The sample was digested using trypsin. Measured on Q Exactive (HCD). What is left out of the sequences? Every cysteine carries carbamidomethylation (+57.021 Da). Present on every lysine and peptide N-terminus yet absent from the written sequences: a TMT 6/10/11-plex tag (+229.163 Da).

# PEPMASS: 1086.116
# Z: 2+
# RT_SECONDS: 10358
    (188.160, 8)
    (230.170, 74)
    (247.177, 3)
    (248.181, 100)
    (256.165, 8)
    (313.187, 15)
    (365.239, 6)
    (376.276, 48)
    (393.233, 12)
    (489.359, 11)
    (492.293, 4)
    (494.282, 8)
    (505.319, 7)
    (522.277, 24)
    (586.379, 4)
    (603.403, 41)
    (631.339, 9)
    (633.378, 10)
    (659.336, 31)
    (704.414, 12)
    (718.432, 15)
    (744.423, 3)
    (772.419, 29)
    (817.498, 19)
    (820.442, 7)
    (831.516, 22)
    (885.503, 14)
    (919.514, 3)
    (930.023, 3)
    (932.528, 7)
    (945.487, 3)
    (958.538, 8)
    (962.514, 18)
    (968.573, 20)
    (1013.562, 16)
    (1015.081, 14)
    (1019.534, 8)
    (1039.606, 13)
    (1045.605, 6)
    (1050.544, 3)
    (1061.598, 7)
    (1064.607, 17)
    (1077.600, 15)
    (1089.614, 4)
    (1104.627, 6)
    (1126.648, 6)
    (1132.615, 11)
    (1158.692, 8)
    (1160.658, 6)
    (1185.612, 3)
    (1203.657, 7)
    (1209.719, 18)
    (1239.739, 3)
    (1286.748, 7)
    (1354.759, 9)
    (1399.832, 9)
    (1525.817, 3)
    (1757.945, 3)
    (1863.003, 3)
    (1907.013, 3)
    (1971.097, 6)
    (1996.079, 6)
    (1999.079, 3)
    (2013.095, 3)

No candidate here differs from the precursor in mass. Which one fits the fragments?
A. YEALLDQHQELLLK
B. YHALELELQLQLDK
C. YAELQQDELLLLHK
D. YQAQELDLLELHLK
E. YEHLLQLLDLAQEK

YEHLLQLLDLAQEK (E).

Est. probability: 0.90
What each peak is: 230.17 = intact tag | 376.28 = y1 | 659.34 = b3 | 772.42 = b4 | 522.28 = b2 | 817.50 = y5 | 1013.56 = b6 | 313.19 = internal LAQ | 885.50 = b5 | 393.23 = b1 | 704.41 = y4 | 633.38 = y3 | 1354.76 = b9 | 631.34 = a3 | 1399.83 = y10 | 1158.69 = y8 | 494.28 = a2 | 932.53 = y6 | 505.32 = y2 | 1286.75 = y9 | 1045.61 = y7 | 365.24 = a1 | 1126.65 = b7 | 492.29 = internal HLLQ | 744.42 = a4 | 1239.74 = b8